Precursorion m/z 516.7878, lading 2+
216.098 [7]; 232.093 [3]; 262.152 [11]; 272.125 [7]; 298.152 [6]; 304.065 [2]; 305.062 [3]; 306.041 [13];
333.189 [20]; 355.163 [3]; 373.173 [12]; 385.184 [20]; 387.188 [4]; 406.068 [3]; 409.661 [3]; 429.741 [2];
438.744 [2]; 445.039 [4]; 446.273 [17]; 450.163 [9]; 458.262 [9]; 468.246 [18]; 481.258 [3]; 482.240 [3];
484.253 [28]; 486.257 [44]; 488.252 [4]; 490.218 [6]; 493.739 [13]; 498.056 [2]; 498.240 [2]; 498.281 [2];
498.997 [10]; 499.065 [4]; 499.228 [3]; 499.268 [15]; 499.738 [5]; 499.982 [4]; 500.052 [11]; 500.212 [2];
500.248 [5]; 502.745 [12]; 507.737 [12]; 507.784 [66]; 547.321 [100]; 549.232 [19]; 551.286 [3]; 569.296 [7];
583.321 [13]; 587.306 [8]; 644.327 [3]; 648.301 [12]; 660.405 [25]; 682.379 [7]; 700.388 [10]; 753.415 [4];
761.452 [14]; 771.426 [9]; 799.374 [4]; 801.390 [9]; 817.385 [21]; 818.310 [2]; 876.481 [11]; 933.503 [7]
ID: VGDTITLASR (prob. 0.99)
Modified residues: none
Chemical formula: C43H77N13O16
Calculated monoisotopic mass: 1031.5611 Da
Intensity explained: 58%
Backbone bonds with an ion: 8 of 9
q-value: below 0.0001
Protein match: Elongation factor 4 (lepA, P65271)
Organism: Staphylococcus aureus
Neutral mass: 1031.561 Da
Order not shown by the fragments: S9-R10
Explained peaks: 262.152 is y2; 272.125 is b3; 333.189 is y3; 355.163 is b4-H2O; 373.173 is b4; 387.188 is internal GDTI; 429.741 is y8-H2O(2+); 438.744 is y8(2+); 446.273 is y4; 458.262 is a5; 468.246 is b5-H2O; 486.257 is b5; 507.784 is precursor-H2O(2+); 547.321 is y5; 569.296 is b6-H2O; 587.306 is b6; 660.405 is y6; 682.379 is b7-H2O; 700.388 is b7; 753.415 is b8-H2O; 761.452 is y7; 771.426 is b8; 876.481 is y8; 933.503 is y9

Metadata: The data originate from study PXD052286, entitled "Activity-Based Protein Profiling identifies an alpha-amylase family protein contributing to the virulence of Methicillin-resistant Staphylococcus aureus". Species: Staphylococcus aureus. Live cells labelled with biotinylated probes (2 µM) or DMSO, lysed in RIPA, streptavidin enrichment, on-bead trypsin digestion, C18 cleanup; nanoLC C18 60 min gradient, Orbitrap Exploris 480 DDA Top20; Proteome Discoverer 2.5. Enzymatic digestion was performed using trypsin. Note that fragmentation was by CID.